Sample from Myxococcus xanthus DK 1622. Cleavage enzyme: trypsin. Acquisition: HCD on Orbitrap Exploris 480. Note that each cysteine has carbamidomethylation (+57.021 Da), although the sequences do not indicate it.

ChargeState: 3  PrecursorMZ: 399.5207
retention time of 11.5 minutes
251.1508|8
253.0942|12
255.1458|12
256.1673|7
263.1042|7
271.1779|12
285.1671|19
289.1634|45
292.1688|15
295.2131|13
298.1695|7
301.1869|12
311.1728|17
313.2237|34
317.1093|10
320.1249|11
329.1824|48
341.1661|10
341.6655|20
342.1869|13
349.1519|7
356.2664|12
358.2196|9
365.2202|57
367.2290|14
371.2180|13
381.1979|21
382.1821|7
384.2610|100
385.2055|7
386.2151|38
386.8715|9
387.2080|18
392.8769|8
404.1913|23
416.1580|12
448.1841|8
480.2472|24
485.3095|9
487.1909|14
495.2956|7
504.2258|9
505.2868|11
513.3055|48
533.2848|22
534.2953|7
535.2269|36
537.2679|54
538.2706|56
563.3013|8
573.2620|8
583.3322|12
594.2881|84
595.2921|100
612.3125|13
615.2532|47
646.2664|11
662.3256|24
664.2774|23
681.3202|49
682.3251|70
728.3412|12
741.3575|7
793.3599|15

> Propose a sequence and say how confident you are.
RQTFEMDNR
Reliability: confident, 99%

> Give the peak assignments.
ion	m/z
b2	285.1671
y2	289.1634
a3	358.2196
b3	386.2151
y3	404.1913
y7-NH3²⁺	448.1841
a4	505.2868
b4	533.2848
y4	535.2269
y5-H2O	646.2664
b5	662.3256
y5	664.2774
b6	793.3599
Looks chimeric with: KALAESGGDFAK (3+), giving b3 313.2237, y3 365.2202, b4 384.2610, y4 480.2472, b5 513.3055, y5 537.2679, y6 594.2881, y7 681.3202